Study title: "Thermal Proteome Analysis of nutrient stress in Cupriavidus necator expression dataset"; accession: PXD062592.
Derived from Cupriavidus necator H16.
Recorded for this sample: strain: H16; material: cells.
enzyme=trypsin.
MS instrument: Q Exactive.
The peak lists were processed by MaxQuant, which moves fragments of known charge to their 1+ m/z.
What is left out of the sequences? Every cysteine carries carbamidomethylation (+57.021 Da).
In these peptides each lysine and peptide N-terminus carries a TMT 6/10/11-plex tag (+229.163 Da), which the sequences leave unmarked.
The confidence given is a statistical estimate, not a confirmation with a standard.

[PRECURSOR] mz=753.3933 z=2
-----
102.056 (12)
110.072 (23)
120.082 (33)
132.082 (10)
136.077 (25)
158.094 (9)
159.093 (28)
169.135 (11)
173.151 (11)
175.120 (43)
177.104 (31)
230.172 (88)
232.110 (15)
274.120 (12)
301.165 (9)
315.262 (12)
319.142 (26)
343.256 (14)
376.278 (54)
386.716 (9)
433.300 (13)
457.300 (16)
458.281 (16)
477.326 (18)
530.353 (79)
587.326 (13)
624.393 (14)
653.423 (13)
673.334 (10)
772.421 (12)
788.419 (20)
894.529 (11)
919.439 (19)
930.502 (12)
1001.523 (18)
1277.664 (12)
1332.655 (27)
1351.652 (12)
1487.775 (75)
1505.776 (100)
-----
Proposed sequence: LDELTEAW[Oxidation]QR - 0.70
Assignments: 175.12 y1, 343.26 b1, 458.28 b2, 587.33 b3, 930.50 b6, 1001.52 b7, 158.09 y1-NH3, 315.26 a1, 102.06 immonium E, 159.09 immonium W, 230.17 intact tag